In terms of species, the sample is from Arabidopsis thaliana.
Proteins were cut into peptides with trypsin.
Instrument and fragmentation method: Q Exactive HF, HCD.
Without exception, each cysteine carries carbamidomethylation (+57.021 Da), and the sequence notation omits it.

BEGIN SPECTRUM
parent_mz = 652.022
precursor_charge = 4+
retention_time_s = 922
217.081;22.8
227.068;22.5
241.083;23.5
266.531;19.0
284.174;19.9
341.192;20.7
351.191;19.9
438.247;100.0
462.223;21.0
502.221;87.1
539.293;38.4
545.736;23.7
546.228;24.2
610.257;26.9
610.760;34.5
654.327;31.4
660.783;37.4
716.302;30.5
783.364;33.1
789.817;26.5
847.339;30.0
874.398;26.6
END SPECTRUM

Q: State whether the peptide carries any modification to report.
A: Nope.

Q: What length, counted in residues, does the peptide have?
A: It has 22 residues.

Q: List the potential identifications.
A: GHRHQEEESETEEDEEDTPGHK
Match confidence: 99%

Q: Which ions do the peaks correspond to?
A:
284.174	y2
341.192	y3
438.247	y4
539.293	y5
654.327	y6
783.364	y7
351.191	b3
874.398	b7
502.221	b8++
545.736	b9++
610.257	b10++
660.783	b11++
789.817	b13++
847.339	b14++
716.302	b12-H2O++
217.081	ES internal
610.760	b10++ 13C

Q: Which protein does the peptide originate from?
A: Filaggrin-2 (FLG2, Q5D862, Homo sapiens), residues 105 to 126.